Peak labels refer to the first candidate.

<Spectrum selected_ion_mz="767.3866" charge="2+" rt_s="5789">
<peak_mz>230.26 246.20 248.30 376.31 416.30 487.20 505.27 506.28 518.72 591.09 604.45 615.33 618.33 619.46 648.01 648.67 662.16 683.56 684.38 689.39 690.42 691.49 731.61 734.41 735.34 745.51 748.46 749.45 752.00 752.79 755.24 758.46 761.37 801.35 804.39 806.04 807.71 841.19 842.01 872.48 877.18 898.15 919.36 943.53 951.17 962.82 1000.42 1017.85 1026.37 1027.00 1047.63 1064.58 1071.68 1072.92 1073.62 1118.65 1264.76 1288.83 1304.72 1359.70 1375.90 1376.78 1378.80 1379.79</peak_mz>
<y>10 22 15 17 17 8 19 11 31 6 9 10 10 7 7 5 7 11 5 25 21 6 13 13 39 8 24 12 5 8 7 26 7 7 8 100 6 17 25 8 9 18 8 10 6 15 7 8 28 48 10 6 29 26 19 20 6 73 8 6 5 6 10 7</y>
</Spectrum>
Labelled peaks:
y(2): 246.20
y(8): 919.36
y(9): 1047.63
y(10): 1118.65
b(1): 416.30
b(2): 487.20
b(3): 615.33
b(4): 801.35
b(5): 872.48
b(6): 943.53
b(9): 1288.83
b(10): 1359.70
prec-H2O^2: 758.46
ID: [TMT6plex]-WAQWAATEDAR
Reliability: 99%
Could also be: none in contention
PTMs: a TMT 6/10/11-plex tag on the N-terminus; Chemical formula: C66[13C]4H101N18[15N]O20; Precursor error: +0.8 ppm; From protein: Cell envelope integrity protein TolA (PAPYR_3862, A0ABQ8US02); Taxon: Paratrimastix pyriformis

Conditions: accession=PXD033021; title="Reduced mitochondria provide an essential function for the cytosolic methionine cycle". The sample material stems from Paratrimastix pyriformis. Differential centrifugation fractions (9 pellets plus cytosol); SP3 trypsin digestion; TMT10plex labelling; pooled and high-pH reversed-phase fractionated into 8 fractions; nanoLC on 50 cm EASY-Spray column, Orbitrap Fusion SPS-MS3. Sample conditions: material: cells; tmt channels: differential centrifugation subcellular fractions (LOPIT). enzyme=trypsin. How were the spectra acquired? On Orbitrap Fusion, using CID. The fragment scans are low resolution (about ±0.5 m/z).